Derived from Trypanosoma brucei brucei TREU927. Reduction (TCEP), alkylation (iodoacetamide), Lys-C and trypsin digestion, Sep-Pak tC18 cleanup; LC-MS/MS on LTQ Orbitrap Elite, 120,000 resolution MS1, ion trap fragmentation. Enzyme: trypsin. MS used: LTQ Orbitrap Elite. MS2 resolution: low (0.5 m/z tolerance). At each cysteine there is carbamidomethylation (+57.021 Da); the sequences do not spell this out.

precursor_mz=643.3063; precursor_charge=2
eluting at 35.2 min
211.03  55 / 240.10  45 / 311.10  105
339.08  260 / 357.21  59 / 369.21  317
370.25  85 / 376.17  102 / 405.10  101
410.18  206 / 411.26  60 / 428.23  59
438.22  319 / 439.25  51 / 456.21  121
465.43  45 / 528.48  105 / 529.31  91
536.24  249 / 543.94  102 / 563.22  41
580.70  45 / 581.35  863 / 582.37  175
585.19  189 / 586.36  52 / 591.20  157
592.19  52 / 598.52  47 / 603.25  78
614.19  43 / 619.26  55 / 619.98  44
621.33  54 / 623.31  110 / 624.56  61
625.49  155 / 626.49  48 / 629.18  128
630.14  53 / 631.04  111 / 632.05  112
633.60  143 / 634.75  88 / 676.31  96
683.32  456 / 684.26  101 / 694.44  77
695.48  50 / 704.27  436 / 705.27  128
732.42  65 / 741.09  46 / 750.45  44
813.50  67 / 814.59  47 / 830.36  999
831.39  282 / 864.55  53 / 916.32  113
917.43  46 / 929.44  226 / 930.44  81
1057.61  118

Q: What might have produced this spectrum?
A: EVGAVFFCSNR (90%)

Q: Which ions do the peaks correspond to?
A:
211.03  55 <b2-H2O> / 240.10  45 <?> / 311.10  105 <?>
339.08  260 <?> / 357.21  59 <b4> / 369.21  317 <?>
370.25  85 <?> / 376.17  102 <y3> / 405.10  101 <?>
410.18  206 <?> / 411.26  60 <?> / 428.23  59 <a5>
438.22  319 <b5-H2O> / 439.25  51 <?> / 456.21  121 <b5>
465.43  45 <y7^2> / 528.48  105 <?> / 529.31  91 <?>
536.24  249 <y4> / 543.94  102 <?> / 563.22  41 <?>
580.70  45 <?> / 581.35  863 <?> / 582.37  175 <?>
585.19  189 <?> / 586.36  52 <?> / 591.20  157 <?>
592.19  52 <?> / 598.52  47 <?> / 603.25  78 <b6>
614.19  43 <?> / 619.26  55 <?> / 619.98  44 <?>
621.33  54 <?> / 623.31  110 <?> / 624.56  61 <?>
625.49  155 <?> / 626.49  48 <?> / 629.18  128 <?>
630.14  53 <?> / 631.04  111 <?> / 632.05  112 <?>
633.60  143 <?> / 634.75  88 <?> / 676.31  96 <?>
683.32  456 <y5> / 684.26  101 <y5+i> / 694.44  77 <?>
695.48  50 <?> / 704.27  436 <?> / 705.27  128 <?>
732.42  65 <b7-H2O> / 741.09  46 <?> / 750.45  44 <b7>
813.50  67 <?> / 814.59  47 <?> / 830.36  999 <y6>
831.39  282 <y6+i> / 864.55  53 <?> / 916.32  113 <?>
917.43  46 <?> / 929.44  226 <y7> / 930.44  81 <y7+i>
1057.61  118 <y9>

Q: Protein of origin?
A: Uncharacterized protein (Tb10.70.3940, Q38BP8), residues 529 to 539.

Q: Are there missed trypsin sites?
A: Missed sites: 0.